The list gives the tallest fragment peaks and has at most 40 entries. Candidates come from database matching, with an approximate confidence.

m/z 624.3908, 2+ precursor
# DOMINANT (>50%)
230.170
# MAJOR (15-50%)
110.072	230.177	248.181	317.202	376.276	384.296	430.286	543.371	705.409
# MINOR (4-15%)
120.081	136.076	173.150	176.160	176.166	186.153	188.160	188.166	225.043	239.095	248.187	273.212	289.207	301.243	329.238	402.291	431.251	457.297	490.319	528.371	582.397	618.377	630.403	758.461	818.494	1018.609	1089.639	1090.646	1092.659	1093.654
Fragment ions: y1 +K(+229.16) (376.276) | y2 +N (490.319) | y3 +Q (618.377) | y4 +S (705.409) | y5 +L (818.494) | b1 +(+229.16)-S (317.202) | b2 +L (430.286) | b3 +L (543.371) | b4 +S (630.403) | b5 +Q (758.461) | a1 (289.207) | a2 (402.291) | whole tag (230.170)
Best hit: (+229.16)-SLLSQNK(+229.16) - 99%
Modified residues: a TMT 6/10/11-plex tag on the N-terminus and a TMT 6/10/11-plex tag on K7
Chemical formula: C49[13C]8H100N12[15N]2O16
Intensity explained: 48%
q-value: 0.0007
From protein: E3 ubiquitin-protein ligase listerin (LTN1, O94822)
Taxon: Homo sapiens
Observed mass: 1246.767 Da
Stretches of unproven order: none

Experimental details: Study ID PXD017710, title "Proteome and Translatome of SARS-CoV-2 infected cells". The sample derives from Homo sapiens. The sample: run type: fraction series; material: cells; fraction: 6. Protease used: trypsin. Tandem mass spectra were obtained on Q Exactive HF by means of HCD fragmentation.